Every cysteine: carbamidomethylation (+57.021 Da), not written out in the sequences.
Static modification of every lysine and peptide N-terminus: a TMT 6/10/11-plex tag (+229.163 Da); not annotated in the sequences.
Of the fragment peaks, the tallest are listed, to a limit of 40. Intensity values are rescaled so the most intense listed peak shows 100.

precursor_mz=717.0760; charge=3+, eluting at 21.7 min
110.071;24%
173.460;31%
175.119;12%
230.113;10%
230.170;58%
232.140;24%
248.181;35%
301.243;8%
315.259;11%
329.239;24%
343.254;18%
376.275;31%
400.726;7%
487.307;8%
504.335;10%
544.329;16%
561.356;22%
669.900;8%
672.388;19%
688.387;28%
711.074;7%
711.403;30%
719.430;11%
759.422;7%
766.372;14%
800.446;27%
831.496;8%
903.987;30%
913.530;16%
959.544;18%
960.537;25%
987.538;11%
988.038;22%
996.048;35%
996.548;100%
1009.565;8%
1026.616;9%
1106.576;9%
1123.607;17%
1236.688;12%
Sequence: LGGSQQLLNYKQEGR (secure)
Cleavages seen: 9 of 14
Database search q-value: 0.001
Source protein: Semenogelin-2 (SEMG2, Q02383)
Peptide ends: one end was not made by the enzyme
Stretches of unproven order: G2-S4, Y10-E13
Peak annotations: y(1) = 175.12 | y(2) = 232.14 | y(6) = 1009.57 | y(7) = 1123.61 | y(8) = 1236.69 | y(14)^2 = 903.99 | b(1) = 343.25 | b(4) = 544.33 | b(5) = 672.39 | b(6) = 800.45 | b(7) = 913.53 | b(8) = 1026.62 | b(13)^2 = 959.54 | y(7)-NH3 = 1106.58 | a(1) = 315.26 | p-H2O^3 = 711.07 | p-NH3^3 = 711.40 | intact tag = 230.17

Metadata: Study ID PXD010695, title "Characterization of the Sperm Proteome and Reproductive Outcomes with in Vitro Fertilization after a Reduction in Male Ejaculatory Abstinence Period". The sample was sourced from Homo sapiens. The sample: material: sperm from semen; clinical group: normal. Proteolysis was carried out with trypsin. The spectra come from Orbitrap Fusion, and fragmentation was by HCD.